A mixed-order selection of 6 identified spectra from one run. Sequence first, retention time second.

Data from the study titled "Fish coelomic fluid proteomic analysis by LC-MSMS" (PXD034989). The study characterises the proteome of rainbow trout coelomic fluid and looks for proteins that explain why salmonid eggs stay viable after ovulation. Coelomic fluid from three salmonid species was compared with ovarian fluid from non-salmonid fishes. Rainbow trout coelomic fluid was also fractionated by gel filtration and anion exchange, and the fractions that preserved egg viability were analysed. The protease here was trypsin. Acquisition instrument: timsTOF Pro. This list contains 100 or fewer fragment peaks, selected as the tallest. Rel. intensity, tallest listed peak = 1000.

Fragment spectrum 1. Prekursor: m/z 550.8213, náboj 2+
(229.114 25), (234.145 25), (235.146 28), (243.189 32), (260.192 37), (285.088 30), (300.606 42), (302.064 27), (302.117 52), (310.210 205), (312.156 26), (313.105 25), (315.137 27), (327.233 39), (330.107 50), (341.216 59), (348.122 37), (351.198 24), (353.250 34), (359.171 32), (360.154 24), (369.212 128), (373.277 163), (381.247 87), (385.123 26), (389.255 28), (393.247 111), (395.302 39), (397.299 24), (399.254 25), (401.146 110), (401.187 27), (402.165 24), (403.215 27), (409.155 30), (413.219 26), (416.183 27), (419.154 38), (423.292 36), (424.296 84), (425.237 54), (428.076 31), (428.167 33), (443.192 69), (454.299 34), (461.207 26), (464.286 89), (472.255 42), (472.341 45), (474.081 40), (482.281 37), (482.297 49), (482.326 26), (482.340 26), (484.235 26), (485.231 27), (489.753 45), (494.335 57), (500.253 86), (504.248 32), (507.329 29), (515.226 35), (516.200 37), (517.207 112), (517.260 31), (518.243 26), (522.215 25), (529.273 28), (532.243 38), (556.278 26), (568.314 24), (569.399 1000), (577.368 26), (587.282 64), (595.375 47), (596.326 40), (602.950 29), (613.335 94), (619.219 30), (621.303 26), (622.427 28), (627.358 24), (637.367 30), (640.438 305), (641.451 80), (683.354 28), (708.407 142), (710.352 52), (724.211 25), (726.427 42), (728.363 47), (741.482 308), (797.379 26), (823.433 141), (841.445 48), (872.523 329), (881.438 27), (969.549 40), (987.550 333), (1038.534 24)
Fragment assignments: 260.19 is y2+ +IK, 373.28 is y3+ +L, 472.34 is y4+ +V, 569.40 is y5+ +P, 640.44 is y6+ +A, 741.48 is y7+ +T, 872.52 is y8+ +M, 987.55 is y9+ +D, 229.11 is b2+ +ID, 360.15 is b3+ +M, 461.21 is b4+ +T, 532.24 is b5+ +A, 728.36 is b7+ +PV, 841.45 is b8+ +L, 969.55 is y9-H2O+, 443.19 is b4-H2O+, 710.35 is b7-H2O+, 823.43 is b8-H2O+, 504.25 is a5+, 310.21 is internal-PVL, 330.11 is internal-DMT-H2O, 348.12 is internal-DMT, 369.21 is internal-TAPV, 381.25 is internal-APVL, 419.15 is internal-DMTA, 423.29 is internal-PVLI
Peptide matches:
#1 IDMTAPVLIK (confident, 99%)
RT (min): 63.4

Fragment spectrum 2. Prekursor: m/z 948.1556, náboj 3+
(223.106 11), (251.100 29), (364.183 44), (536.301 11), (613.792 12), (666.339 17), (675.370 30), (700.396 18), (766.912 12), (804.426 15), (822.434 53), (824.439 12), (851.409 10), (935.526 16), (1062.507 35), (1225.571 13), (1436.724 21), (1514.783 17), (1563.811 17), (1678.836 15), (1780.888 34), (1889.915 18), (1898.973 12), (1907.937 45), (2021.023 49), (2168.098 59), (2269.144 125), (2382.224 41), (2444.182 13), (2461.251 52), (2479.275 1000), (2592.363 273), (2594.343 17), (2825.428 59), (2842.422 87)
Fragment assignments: 666.34 is y5+, 851.41 is y7+ +GQ, 1062.51 is y9+ +NP, 1225.57 is y10+ +Y, 1563.81 is y13+ +KPI, 1678.84 is y14+ +D, 1907.94 is y16+ +QT, 2021.02 is y17+ +I, 2168.10 is y18+ +F, 2269.14 is y19+ +T, 2382.22 is y20+ +L, 2479.28 is y21+ +P, 2592.36 is y22+ +L, 251.10 is b2+ +SY, 364.18 is b3+ +L, 675.37 is b6+ +PLT, 822.43 is b7+ +F, 935.53 is b8+ +I, 1889.92 is y16-H2O+, 2461.25 is y21-H2O+, 804.43 is b7-H2O+, 223.11 is a2+
Peptide matches:
#1 SYLPLTFIQTDKPIYNPGQMVNFR (confident, 99%)
RT (min): 89.3

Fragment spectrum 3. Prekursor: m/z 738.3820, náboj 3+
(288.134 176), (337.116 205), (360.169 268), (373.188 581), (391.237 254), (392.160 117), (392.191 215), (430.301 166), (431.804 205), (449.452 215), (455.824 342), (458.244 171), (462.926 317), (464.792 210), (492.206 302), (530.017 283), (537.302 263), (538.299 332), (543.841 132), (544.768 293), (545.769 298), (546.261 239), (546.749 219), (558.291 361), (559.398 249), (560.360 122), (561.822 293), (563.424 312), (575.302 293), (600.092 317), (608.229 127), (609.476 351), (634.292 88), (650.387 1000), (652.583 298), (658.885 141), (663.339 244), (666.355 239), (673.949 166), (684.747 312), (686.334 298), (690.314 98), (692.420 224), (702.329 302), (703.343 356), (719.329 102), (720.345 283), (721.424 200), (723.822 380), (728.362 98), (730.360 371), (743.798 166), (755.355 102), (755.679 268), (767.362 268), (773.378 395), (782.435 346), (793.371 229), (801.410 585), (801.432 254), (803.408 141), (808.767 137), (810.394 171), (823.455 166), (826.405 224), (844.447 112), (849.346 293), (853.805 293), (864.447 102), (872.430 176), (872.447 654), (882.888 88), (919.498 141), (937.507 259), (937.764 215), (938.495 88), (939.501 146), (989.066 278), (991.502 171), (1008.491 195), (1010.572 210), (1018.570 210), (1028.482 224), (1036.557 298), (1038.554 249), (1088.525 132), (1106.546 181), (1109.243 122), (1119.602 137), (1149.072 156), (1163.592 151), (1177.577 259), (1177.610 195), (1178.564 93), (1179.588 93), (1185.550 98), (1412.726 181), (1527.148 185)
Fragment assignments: 537.30 is y4+, 650.39 is y5+ +L, 721.42 is y6+ +A, 937.51 is y8+ +DT, 1036.56 is y9+ +V, 1412.73 is y13+, 373.19 is b3+ +SRE, 702.33 is b6+ +ESL, 801.41 is b7+ +V, 872.45 is b8+ +A, 1106.55 is b10+ +FS, 1177.58 is b11+ +A, 919.50 is y8-H2O+, 1018.57 is y9-H2O+, 1177.61 is y11-NH3+, 1088.53 is b10-H2O+, 544.77 is b10-H2O++, 773.38 is b15-H2O++, 844.45 is a8+
Peptide matches:
#1 SREESLVAFSAVDTALYNLK (confident, 99%)
RT (min): 83.4

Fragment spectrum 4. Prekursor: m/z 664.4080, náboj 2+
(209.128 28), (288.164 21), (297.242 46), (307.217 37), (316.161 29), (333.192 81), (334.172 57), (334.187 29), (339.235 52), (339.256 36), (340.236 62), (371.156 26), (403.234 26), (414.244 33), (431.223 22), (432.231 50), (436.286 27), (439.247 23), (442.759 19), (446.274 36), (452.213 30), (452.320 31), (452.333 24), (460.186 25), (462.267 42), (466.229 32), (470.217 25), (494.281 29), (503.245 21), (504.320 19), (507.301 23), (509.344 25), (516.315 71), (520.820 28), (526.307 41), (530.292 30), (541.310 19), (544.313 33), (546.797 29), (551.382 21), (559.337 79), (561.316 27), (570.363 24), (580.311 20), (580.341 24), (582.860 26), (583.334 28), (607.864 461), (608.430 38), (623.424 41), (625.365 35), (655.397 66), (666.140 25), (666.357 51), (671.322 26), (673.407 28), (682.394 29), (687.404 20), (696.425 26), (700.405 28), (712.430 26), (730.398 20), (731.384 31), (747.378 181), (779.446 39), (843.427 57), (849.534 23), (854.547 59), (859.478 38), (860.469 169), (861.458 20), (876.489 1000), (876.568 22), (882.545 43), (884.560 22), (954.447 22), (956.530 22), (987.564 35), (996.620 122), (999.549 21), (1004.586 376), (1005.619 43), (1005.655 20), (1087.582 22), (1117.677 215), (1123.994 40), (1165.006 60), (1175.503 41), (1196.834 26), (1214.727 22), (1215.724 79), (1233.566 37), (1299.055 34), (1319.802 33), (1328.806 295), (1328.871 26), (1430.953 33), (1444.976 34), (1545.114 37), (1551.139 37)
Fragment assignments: 333.19 is y2+ +WK, 446.27 is y3+ +I, 666.36 is y5+ +YG, 779.45 is y6+ +I, 876.49 is y7+ +P, 1004.59 is y8+ +K, 1117.68 is y9+ +L, 559.34 is y9++, 1214.73 is y10+ +P, 607.86 is y10++, 452.32 is b4+, 882.55 is b8+, 316.16 is y2-NH3+, 859.48 is y7-NH3+, 987.56 is y8-NH3+, 494.28 is y8-NH3++, 854.55 is a8+, 655.40 is p-H2O++, 334.17 is internal-IYG, 339.24 is internal-PLK, 431.22 is internal-PIYG, 436.29 is internal-PLKP, 544.31 is internal-PIYGI, 712.43 is internal-PLKPIY
Peptide matches:
#1 IPLKPIYGIWK (confident, 99%)
RT (min): 65.9

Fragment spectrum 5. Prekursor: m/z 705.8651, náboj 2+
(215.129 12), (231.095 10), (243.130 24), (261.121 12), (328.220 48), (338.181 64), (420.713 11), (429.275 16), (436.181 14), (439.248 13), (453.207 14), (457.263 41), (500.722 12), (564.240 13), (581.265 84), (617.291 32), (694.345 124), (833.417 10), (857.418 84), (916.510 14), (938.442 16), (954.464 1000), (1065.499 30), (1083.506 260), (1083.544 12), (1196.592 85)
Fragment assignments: 338.18 is y2+ +YR, 453.21 is y3+ +D, 581.27 is y4+ +Q, 694.35 is y5+ +I, 857.42 is y6+ +Y, 954.46 is y7+ +P, 1083.51 is y8+ +E, 1196.59 is y9+ +L, 328.22 is b3+ +TLL, 457.26 is b4+ +E, 436.18 is y3-NH3+, 564.24 is y4-NH3+, 1065.50 is y8-H2O+, 439.25 is b4-H2O+, 261.12 is internal-PY, 617.29 is internal-PYIQD
Peptide matches:
#1 TLLEPYIQDYR (confident, 99%)
RT (min): 65.9

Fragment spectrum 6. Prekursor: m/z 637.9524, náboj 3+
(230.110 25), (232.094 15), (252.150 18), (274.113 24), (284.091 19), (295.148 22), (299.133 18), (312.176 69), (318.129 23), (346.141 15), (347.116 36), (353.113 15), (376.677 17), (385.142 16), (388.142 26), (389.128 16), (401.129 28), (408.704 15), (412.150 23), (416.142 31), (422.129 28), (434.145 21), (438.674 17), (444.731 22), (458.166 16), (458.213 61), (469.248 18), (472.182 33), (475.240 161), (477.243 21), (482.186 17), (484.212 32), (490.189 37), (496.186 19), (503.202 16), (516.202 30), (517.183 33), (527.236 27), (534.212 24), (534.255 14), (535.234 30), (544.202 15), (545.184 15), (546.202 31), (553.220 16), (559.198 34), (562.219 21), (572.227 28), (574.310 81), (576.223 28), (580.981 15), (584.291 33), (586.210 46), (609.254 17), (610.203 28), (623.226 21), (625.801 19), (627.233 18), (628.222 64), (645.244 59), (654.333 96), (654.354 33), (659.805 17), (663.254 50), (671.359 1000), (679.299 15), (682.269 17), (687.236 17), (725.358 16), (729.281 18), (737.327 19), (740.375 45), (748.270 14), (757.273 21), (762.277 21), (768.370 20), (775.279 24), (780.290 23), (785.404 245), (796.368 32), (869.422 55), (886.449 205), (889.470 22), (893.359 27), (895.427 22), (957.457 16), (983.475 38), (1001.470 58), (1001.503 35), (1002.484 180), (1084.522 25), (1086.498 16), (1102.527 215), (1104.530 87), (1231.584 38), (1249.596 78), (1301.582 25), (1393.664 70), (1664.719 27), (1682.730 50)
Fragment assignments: 312.18 is y2+ +HR, 475.24 is y3+ +Y, 574.31 is y4+ +V, 671.36 is y5+ +P, 785.40 is y6+ +N, 886.45 is y7+ +T, 1001.47 is y8+ +D, 1102.53 is y9+ +T, 1249.60 is y10+ +F, 1393.66 is y12+ +GS, 1682.73 is y15+ +SSD, 230.11 is b2+ +TQ, 576.22 is b6+, 663.25 is b7+ +S, 295.15 is y2-NH3+, 458.21 is y3-NH3+, 654.33 is y5-NH3+, 768.37 is y6-NH3+, 869.42 is y7-NH3+, 983.48 is y8-H2O+, 1084.52 is y9-H2O+, 1231.58 is y10-H2O+, 659.81 is y11-H2O++, 1664.72 is y15-H2O+, 299.13 is b3-H2O+, 559.20 is b6-NH3+, 645.24 is b7-H2O+, 893.36 is b9-H2O+, 318.13 is internal-TDT, 347.12 is internal-SSDG
Peptide matches:
#1 TQSSDGSFTDTNPVYHR (confident, 99%)
RT (min): 31.0